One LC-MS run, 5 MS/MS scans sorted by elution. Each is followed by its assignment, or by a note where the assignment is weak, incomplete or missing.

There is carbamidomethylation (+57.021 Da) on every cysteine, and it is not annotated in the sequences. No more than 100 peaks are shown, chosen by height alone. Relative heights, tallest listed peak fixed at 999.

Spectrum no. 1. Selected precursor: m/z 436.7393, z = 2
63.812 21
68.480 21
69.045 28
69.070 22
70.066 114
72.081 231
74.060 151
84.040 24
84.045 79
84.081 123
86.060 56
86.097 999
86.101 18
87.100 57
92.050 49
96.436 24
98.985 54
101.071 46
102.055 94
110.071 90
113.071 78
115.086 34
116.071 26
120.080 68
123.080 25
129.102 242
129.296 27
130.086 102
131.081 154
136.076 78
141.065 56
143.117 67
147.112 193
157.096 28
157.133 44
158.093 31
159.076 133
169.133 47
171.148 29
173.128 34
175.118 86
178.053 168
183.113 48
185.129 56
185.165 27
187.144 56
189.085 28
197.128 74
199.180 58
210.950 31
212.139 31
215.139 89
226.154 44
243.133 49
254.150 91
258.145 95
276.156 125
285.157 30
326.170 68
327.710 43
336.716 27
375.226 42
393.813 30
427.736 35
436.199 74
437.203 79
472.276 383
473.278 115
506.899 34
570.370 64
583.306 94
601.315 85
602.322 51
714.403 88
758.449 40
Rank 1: GTLEPVEK
How sure: 95%
Other candidates: none close
Mods: none | Monoisotopic mass: 871.4651 Da | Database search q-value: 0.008 | Measured neutral mass: 871.464 Da
Fragment ions: 70.07 immonium P, 72.08 immonium V, 74.06 immonium T, 84.05 immonium E-H2O, 84.08 immonium K-NH3, 86.10 immonium L/I, 87.10 immonium L/I isotope, 102.06 immonium E, 129.10 y1-H2O, 130.09 y1-NH3, 131.08 a2, 141.07 b2-H2O, 147.11 y1, 159.08 b2, 169.13 internal PV-CO, 187.14 internal TL-CO, 197.13 internal PV, 215.14 internal TL, 243.13 internal LE, 254.15 b3-H2O, 258.15 y2-H2O, 276.16 y2, 326.17 internal EPV, 375.23 y3, 427.74 parent-H2O++, 472.28 y4, 473.28 y4 isotope, 583.31 y5-H2O, 601.32 y5, 602.32 y5 isotope, 714.40 y6

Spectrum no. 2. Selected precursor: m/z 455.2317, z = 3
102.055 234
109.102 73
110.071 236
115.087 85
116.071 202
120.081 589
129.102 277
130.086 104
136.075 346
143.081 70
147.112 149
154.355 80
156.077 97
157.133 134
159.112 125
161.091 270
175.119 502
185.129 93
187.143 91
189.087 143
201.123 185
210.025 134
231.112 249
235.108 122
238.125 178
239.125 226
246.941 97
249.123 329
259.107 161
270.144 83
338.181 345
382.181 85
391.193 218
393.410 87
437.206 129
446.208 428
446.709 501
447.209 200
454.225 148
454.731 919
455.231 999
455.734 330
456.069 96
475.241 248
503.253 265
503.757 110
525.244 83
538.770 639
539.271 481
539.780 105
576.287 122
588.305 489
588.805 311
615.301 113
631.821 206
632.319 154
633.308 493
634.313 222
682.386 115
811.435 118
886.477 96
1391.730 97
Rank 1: TSVALSREESER
How sure: 99%
Other candidates: none close
Mods: none | Monoisotopic mass: 1362.6739 Da | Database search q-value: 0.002 | Measured neutral mass: 1362.673 Da
Fragment ions: 102.06 immonium E, 161.09 a2, 175.12 y1, 189.09 b2, 270.14 b3-H2O, 391.19 y3, 446.71 y7++, 447.21 y7++ isotope, 455.23 parent+++, 503.25 y8++, 503.76 y8++ isotope, 538.77 y9++, 539.27 y9++ isotope, 588.31 y10++, 588.81 y10++ isotope, 631.82 y11++, 632.32 y11++ isotope

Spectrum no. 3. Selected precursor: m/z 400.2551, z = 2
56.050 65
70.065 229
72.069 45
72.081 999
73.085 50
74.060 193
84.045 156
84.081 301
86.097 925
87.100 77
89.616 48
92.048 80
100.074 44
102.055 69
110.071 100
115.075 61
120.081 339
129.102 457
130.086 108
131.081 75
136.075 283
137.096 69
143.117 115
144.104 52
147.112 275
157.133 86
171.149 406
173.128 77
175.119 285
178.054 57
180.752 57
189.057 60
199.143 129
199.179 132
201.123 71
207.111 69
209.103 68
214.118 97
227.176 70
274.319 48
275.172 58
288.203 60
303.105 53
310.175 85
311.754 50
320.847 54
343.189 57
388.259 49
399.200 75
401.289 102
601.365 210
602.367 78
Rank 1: no confident match
Measured neutral mass: 798.496 Da

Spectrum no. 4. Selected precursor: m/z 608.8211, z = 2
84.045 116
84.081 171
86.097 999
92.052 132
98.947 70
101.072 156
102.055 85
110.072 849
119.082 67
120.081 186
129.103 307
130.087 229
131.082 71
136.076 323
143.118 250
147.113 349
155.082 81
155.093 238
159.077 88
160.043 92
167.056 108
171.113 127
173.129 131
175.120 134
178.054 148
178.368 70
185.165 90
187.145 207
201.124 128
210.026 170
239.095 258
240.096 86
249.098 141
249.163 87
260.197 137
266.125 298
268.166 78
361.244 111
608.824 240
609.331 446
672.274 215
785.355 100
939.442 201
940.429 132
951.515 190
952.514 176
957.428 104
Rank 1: unknown
Measured neutral mass: 1215.628 Da

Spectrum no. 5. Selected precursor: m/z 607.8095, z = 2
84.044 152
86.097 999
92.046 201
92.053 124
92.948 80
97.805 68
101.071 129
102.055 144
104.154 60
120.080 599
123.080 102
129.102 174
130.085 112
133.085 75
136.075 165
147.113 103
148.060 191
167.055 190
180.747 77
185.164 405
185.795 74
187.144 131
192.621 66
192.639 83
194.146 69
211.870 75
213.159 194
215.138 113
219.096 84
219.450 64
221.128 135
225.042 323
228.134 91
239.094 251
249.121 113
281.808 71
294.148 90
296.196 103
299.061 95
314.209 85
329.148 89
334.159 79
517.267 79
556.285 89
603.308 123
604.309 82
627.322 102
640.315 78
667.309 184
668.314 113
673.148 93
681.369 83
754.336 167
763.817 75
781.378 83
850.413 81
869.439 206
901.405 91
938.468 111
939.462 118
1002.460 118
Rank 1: not identified
Measured neutral mass: 1213.604 Da

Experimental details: The proteins underwent trypsin digestion. The instrument in this experiment was Q Exactive; ions were fragmented by HCD.